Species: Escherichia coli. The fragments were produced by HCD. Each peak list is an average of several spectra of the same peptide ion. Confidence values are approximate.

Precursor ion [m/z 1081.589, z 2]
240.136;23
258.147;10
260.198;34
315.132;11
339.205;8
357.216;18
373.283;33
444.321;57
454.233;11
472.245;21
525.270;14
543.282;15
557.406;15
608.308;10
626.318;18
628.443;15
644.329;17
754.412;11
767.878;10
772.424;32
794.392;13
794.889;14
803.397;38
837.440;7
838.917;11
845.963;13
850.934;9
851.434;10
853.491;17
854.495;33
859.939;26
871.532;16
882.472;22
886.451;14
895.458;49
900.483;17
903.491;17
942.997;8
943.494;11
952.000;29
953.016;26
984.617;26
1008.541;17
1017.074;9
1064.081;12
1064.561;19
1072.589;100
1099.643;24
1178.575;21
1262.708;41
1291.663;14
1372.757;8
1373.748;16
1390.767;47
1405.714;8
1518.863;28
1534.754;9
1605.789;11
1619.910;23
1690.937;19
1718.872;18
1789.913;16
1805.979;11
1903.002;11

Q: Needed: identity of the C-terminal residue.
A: Lysine, written K.

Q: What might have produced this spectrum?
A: EKVDATKQYDINEAIALLK
Conf.: 99%

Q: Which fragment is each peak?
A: b2-H2O 240.136; b2 258.147; y2 260.198; int NEA 315.132; b3-H2O 339.205; b3 357.216; y3 373.283; y4 444.321; b4-H2O 454.233; b4 472.245; b5-H2O 525.270; b5 543.282; y5 557.406; b6-H2O 626.318; y6 628.443; b6 644.329; b7-H2O 754.412; b13²⁺ 767.878; b7 772.424; b14-H2O²⁺ 794.392; b14-NH3²⁺ 794.889; b14²⁺ 803.397; b15-H2O²⁺ 850.934; b15-NH3²⁺ 851.434; b15²⁺ 859.939; y8 871.532; b8-H2O 882.472; b16-H2O²⁺ 886.451; b16²⁺ 895.458; b8 900.483; y16²⁺ 903.491; b17-H2O²⁺ 942.997; b17-NH3²⁺ 943.494; b17²⁺ 952.000; y9 984.617; b18²⁺ 1008.541; y18²⁺ 1017.074; parent-H2O²⁺ 1072.589; y10 1099.643; b10 1178.575; y11 1262.708; b11 1291.663; y12-H2O 1372.757; y12-NH3 1373.748; y12 1390.767; b12 1405.714; y13 1518.863; b13 1534.754; b14 1605.789; y14 1619.910; y15 1690.937; b15 1718.872; b16 1789.913; y16 1805.979; b17 1903.002

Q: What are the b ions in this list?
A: b2, b3, b4, b5, b6, b7, b8, b10, b11, b12, b13, b14, b15, b16, b17 and b18.

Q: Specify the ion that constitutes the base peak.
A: That peak, m/z 1072.589, is parent-H2O²⁺: the whole peptide after loss of water.

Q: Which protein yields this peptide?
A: Large ribosomal subunit protein uL1 (rplA, P0A7L0), residues 13 to 31.

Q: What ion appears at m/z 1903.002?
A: mz=1903.002; ion=b17; description=the first 17 residues (EKVDATKQYDINEAIAL), charge 1+